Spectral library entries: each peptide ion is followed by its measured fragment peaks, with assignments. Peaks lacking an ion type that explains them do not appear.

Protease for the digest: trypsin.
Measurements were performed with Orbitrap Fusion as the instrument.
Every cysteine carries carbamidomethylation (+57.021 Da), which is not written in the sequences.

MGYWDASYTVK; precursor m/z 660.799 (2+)
	104.053 <20> (imm. M)
	129.102 <9> (y1-H2O)
	130.086 <2> (y1-NH3)
	136.075 <100> (imm. Y)
	147.112 <10> (y1)
	159.091 <19> (imm. W)
	161.074 <2> (a2)
	189.068 <14> (b2)
	201.123 <3> (TV internal)
	246.179 <5> (y2)
	347.226 <4> (y3)
	352.133 <7> (b3)
	597.317 <3> (y5)
	668.352 <8> (y6)
	783.383 <16> (y7)
	969.461 <14> (y8)
	1189.531 <4> (y10)
Certainty: 0.99

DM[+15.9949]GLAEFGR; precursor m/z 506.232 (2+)
	158.092 <11> (y1-NH3)
	175.119 <80> (y1)
	199.071 <20> (b2-CH4SO)
	263.069 <28> (b2)
	320.088 <28> (b3)
	379.207 <53> (y3)
	508.250 <19> (y4)
	579.286 <92> (y5)
	692.370 <24> (y6)
	749.396 <100> (y7)
Certainty: 0.99